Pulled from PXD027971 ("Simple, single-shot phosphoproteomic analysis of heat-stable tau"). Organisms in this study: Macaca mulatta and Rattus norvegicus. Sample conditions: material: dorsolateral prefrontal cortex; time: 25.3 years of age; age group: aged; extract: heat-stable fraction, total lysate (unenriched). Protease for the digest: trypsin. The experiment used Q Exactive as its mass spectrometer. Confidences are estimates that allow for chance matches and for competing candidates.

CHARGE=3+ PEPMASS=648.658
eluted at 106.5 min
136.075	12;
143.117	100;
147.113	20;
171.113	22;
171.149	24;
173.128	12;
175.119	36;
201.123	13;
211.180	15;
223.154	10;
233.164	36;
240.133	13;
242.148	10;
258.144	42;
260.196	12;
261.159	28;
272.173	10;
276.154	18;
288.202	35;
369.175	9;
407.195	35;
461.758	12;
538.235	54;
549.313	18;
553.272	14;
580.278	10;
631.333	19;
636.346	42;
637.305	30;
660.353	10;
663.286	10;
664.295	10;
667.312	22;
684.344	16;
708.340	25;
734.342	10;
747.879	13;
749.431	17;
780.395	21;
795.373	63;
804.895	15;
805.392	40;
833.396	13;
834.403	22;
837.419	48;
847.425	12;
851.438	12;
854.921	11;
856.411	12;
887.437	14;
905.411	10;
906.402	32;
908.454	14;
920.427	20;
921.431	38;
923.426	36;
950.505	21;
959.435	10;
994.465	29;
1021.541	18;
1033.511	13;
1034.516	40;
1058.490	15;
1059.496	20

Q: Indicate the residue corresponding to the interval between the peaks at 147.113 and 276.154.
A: Spacing 129.041 -> glutamate (E), residue mass 129.043.

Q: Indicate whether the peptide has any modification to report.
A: No.

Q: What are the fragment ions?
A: 147.113 = y1 +K, 276.154 = y2 +E, 407.195 = y3 +M, 538.235 = y4 +M, 637.305 = y5 +V, 708.340 = y6 +A, 795.373 = y7 +S, 923.426 = y8 +Q, 994.465 = y9 +A, 887.437 = y16++, 171.113 = b2 +GI, 258.144 = b3 +S, 837.419 = b8, 950.505 = b9 +L, 1021.541 = b10 +A, 905.411 = y8-H2O, 906.402 = y8-NH3, 240.133 = b3-H2O, 143.117 = a2, 173.128 = internal IS-CO, 201.123 = internal IS

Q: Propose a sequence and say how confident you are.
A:
#1 GISLSHQNLAQSAVMMEK: almost certain

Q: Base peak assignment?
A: m/z 143.117: a2, the first 2 residues (GI), charge 1+, minus CO.

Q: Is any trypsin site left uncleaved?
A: Missed cleavages: none.